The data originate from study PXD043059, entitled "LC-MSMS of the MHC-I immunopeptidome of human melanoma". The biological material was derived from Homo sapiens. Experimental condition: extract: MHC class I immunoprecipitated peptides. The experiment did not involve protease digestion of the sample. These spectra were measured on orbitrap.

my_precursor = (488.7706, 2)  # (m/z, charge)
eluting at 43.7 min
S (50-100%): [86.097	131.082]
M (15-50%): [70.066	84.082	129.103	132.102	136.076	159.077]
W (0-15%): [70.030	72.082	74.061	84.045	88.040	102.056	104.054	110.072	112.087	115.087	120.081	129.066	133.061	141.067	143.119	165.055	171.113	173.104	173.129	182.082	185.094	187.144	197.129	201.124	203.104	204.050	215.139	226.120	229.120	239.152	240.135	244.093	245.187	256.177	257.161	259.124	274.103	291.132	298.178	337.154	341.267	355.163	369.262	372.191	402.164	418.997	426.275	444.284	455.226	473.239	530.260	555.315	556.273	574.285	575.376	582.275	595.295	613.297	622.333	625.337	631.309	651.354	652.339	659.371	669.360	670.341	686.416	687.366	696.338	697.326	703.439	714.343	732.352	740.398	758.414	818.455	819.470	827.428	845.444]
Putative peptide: SADQKTTLL [99%]
Modifications: none
Formula: C41H73N11O16
Monoisotopic mass: 975.5237 Da
Precursor mass error: +3.0 ppm
Share of listed intensity explained: 62%
Bond coverage: 7 of 8
Measured neutral mass: 975.527 Da
Residues whose order the peaks leave open: S1-A2
Assignments:
m/z 132.10: y1
m/z 245.19: y2
m/z 575.38: y5
m/z 703.44: y6
m/z 818.46: y7
m/z 159.08: b2
m/z 274.10: b3
m/z 402.16: b4
m/z 530.26: b5
m/z 631.31: b6
m/z 732.35: b7
m/z 845.44: b8
m/z 686.42: y6-NH3
m/z 141.07: b2-H2O
m/z 613.30: b6-H2O
m/z 714.34: b7-H2O
m/z 827.43: b8-H2O
m/z 131.08: a2
m/z 185.09: TT-H2O internal
m/z 187.14: TL-CO internal
m/z 197.13: TL-H2O internal
m/z 203.10: TT internal
m/z 215.14: TL internal
m/z 244.09: DQ internal
m/z 257.16: QK internal
m/z 372.19: DQK internal
m/z 444.28: KTTL internal
m/z 473.24: DQKT internal
m/z 74.06: imm. T
m/z 84.05: imm. Q-NH3
m/z 84.08: imm. K-NH3
m/z 86.10: imm. L/I
m/z 88.04: imm. D